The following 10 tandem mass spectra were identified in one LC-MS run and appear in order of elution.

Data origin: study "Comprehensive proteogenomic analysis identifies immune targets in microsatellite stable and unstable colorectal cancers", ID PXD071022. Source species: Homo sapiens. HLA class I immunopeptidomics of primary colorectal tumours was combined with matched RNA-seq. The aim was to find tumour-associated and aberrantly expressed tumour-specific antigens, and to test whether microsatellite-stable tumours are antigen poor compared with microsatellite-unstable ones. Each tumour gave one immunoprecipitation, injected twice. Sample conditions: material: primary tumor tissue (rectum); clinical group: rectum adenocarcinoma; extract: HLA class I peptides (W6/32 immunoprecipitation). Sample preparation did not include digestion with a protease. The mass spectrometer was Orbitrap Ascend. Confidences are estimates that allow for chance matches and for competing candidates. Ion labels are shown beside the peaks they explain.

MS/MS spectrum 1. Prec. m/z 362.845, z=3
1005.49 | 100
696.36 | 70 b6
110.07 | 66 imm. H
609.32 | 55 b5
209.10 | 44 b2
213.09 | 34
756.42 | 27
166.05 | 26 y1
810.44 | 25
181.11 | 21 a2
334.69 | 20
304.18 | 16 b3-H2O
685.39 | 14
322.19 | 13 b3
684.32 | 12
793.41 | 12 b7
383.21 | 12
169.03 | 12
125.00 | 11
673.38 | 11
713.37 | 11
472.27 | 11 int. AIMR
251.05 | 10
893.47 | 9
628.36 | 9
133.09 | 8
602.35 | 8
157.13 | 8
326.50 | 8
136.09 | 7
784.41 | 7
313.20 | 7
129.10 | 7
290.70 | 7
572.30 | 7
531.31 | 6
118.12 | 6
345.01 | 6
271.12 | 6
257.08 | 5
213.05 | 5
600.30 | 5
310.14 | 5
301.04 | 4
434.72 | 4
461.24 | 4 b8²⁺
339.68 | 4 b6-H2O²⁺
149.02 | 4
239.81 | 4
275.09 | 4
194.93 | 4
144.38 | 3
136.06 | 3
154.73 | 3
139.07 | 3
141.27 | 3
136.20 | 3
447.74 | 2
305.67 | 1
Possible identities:
1) HAIMRSPQM(ox), high
Modifications: oxidation on M9
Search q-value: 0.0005
Residues whose order the peaks leave open: H1-A2, M4-R5

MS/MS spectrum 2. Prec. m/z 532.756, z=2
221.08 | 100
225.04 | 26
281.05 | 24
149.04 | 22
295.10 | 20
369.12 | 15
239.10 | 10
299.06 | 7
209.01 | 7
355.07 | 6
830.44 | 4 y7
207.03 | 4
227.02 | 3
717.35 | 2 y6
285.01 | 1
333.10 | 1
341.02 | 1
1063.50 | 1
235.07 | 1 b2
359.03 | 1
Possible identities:
1) SM(ox)LEDVQRA, fairly high
Modifications: oxidation on M2
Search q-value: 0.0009
Residues whose order the peaks leave open: S1-M2, E4-A9

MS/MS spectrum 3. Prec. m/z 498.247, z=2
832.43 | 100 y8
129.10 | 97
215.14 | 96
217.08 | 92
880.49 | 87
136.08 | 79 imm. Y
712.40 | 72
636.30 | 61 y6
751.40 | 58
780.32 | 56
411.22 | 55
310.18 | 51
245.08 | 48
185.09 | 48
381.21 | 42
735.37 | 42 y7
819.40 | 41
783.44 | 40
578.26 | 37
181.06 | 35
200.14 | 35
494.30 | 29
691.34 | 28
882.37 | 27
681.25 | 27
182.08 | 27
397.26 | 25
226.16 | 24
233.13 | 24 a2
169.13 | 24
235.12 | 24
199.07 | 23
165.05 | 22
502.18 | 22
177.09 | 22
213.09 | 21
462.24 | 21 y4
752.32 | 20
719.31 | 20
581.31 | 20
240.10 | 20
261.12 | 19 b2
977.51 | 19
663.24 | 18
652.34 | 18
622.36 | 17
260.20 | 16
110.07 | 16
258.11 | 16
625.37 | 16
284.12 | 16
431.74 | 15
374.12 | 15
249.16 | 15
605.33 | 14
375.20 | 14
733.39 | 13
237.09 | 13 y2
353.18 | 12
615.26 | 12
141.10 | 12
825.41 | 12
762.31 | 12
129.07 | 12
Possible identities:
1) YPVSSPKSM, high
Modifications: none
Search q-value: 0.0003
Residues whose order the peaks leave open: P6-K7, S8-M9
Another precursor seems to contribute: DEEQIAKY [z=2] - 182.08 = y1; 245.08 = b2; 310.18 = y2; 374.12 = b3; 381.21 = y3; 494.30 = y4; 502.18 = b4; 615.26 = b5; 622.36 = y5; 751.40 = y6

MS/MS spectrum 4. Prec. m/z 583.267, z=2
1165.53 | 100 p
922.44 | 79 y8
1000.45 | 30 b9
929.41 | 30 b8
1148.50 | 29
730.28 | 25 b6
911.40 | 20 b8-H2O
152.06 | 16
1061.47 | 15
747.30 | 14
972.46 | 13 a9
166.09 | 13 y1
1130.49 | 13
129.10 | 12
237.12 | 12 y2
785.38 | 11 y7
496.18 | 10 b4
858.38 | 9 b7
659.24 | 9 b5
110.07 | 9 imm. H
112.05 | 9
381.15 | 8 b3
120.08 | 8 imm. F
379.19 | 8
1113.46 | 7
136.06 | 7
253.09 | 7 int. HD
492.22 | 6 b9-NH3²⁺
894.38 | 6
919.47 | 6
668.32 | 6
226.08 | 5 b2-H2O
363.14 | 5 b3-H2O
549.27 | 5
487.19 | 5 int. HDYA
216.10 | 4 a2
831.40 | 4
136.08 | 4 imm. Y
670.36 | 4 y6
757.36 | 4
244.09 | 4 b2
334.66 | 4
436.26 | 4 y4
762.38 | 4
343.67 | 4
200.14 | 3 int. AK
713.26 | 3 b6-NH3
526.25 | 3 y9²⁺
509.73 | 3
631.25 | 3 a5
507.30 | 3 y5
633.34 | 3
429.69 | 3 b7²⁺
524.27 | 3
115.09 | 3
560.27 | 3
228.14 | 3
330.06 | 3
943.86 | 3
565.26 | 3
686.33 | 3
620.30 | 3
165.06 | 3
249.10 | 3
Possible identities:
1) NEHDYAKAAF, high
Modifications: none
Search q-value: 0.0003
Residues whose order the peaks leave open: none

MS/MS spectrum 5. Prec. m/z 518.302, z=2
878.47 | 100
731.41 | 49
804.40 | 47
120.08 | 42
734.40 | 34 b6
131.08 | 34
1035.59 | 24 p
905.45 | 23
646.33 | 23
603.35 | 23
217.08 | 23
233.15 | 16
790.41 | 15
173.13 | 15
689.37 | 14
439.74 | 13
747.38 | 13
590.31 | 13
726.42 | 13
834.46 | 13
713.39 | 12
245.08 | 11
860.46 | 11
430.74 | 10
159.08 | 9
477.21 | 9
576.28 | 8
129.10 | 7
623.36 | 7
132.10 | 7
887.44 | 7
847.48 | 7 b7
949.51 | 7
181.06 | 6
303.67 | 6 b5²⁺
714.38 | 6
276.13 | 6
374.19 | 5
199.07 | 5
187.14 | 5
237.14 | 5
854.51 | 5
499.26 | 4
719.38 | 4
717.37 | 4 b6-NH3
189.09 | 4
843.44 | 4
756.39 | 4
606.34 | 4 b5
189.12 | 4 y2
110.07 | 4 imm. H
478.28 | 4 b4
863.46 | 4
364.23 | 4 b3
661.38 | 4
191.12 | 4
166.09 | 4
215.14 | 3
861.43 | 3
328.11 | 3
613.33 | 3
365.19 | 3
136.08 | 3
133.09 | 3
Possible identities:
1) HLINQQIAV, fairly high
Modifications: none
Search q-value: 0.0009
Residues whose order the peaks leave open: H1-I3, A8-V9
Another precursor seems to contribute: SAFQRVDTL [z=2] - 132.10 = y1; 159.08 = b2; 233.15 = y2; 590.31 = b5; 603.35 = y5; 689.37 = b6; 731.41 = y6; 804.40 = b7; 878.47 = y7; 905.45 = b8; 949.51 = y8

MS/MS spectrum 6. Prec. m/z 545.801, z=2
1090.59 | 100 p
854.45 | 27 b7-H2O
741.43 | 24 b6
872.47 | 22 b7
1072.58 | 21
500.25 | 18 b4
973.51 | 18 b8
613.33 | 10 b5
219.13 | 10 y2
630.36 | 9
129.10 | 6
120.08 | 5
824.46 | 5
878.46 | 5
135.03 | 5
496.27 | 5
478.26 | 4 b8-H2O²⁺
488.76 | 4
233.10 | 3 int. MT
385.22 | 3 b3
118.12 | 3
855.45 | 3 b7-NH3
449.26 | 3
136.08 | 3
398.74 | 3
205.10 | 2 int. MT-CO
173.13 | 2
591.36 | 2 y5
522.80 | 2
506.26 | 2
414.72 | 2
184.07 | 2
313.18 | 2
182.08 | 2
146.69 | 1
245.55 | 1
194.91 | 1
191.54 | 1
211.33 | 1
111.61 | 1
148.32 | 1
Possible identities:
1) RLDDLKMTV, high
Modifications: none
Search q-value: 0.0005
Residues whose order the peaks leave open: R1-D3

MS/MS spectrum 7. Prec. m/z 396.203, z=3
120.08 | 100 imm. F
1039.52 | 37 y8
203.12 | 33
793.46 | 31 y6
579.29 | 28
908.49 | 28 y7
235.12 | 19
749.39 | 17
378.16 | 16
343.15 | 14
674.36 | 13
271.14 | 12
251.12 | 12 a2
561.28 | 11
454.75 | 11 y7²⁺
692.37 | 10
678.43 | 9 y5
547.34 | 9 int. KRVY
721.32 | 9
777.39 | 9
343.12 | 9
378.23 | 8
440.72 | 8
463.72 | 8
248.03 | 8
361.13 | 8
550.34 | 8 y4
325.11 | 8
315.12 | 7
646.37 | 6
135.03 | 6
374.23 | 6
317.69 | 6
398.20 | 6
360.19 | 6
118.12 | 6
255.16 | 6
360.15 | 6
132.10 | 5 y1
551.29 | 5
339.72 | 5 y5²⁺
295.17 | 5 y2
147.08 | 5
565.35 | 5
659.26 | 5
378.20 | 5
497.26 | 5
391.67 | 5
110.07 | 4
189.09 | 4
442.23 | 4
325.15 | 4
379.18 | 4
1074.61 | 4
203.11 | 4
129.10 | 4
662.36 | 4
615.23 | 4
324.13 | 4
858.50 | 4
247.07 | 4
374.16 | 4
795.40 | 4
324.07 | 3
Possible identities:
1) FMDDKRVYI, high
Modifications: none
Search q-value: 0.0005
Residues whose order the peaks leave open: R6-V7

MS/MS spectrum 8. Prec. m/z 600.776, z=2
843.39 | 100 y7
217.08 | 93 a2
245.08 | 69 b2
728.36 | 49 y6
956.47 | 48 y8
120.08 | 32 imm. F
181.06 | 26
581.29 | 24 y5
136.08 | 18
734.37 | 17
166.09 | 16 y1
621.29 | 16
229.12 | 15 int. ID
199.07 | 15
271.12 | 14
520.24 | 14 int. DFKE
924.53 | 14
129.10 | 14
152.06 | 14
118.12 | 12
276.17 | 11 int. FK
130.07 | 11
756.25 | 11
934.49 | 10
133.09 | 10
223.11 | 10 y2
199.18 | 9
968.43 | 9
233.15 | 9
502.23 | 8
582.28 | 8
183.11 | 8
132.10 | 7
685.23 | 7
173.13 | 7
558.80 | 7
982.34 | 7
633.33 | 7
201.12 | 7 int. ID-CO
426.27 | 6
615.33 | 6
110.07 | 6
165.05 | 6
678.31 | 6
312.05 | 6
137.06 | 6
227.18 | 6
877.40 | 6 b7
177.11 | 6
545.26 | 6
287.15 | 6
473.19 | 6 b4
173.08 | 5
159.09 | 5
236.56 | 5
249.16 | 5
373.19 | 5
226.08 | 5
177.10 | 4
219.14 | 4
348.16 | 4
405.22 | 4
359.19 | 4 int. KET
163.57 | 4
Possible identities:
1) DEIDFKETGF, high
Modifications: none
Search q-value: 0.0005
Residues whose order the peaks leave open: D1-E2, K6-E7

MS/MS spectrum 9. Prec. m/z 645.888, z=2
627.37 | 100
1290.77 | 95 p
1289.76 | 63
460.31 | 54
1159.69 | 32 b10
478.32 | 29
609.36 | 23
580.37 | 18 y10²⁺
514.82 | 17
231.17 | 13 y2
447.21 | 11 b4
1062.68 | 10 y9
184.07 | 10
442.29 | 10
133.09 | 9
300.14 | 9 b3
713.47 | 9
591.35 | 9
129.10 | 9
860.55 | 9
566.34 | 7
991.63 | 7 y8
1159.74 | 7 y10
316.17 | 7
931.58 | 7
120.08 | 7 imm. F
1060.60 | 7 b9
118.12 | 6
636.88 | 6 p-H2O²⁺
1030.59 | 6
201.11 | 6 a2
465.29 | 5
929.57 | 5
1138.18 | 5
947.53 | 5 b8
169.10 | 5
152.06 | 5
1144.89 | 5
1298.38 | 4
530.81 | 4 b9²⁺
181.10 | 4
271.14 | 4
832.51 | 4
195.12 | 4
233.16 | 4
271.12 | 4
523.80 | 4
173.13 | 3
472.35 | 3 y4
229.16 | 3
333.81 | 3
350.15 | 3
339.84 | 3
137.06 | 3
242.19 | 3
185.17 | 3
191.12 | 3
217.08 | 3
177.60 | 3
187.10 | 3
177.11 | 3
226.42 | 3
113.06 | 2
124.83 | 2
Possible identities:
1) MPAFMLKKIVL, high
Modifications: none
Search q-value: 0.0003
Residues whose order the peaks leave open: M5-K7

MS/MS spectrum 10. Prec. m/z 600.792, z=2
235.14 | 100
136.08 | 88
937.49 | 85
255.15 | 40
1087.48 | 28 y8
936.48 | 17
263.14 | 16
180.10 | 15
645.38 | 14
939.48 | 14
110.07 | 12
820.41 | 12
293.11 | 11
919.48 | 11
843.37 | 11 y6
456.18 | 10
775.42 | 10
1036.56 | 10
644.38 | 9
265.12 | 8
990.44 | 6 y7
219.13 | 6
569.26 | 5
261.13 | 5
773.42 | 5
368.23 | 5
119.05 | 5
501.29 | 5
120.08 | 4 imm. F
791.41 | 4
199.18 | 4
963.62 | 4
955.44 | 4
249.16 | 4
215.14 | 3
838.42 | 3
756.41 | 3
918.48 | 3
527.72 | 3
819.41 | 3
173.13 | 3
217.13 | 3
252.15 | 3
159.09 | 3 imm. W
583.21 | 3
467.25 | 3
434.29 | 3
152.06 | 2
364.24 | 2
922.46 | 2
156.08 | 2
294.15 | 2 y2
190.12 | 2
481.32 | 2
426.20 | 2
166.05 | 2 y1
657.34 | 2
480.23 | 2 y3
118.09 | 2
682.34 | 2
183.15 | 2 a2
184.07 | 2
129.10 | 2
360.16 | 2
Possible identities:
1) LPFDFTWKM(ox), fairly high
Modifications: oxidation on M9
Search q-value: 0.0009
Residues whose order the peaks leave open: D4-T6
Another precursor seems to contribute: YVYEYLLHV [z=2] - 118.09 = y1; 255.15 = y2; 263.14 = b2; 368.23 = y3; 481.32 = y4; 644.38 = y5; 773.42 = y6; 936.48 = y7